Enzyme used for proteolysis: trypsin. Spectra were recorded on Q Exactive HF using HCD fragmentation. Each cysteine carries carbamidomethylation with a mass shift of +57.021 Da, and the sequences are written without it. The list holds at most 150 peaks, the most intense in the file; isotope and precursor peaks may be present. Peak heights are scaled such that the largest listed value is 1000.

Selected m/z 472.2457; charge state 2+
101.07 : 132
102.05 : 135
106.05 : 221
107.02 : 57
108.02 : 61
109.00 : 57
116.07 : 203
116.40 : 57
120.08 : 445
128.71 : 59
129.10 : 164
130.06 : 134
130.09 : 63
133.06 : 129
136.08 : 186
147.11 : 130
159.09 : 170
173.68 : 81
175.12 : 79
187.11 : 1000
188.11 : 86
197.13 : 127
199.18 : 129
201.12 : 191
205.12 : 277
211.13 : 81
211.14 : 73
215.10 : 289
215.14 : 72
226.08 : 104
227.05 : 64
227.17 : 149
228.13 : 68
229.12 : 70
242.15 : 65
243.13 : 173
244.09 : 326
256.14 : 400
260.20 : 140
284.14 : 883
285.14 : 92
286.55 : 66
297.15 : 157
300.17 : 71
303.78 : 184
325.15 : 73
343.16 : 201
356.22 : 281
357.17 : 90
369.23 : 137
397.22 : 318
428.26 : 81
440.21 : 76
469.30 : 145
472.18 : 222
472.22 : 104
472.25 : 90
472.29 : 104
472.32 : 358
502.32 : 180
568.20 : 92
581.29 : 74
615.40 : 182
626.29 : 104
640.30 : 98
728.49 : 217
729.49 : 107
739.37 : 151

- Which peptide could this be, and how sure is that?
  ENVPWIVS [0.99]

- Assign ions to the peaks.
  106.05 = y1, 205.12 = y2, 244.09 = b2, 343.16 = b3, 440.21 = b4, 626.29 = b5, 739.37 = b6, 187.11 = y2-H2O, 226.08 = b2-H2O, 325.15 = b3-H2O, 102.05 = a1, 397.22 = PWI internal, 159.09 = imm. W, 188.11 = y2-H2O iso1

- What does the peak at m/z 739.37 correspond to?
  The signal at m/z 739.37 corresponds to b6, namely the first 6 residues (ENVPWI), charge 1+.

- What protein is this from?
  Purple acid phosphatase (LOC116307841, A0A6P8J307, Actinia tenebrosa), residues 284 to 291.

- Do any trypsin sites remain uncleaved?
  There are none.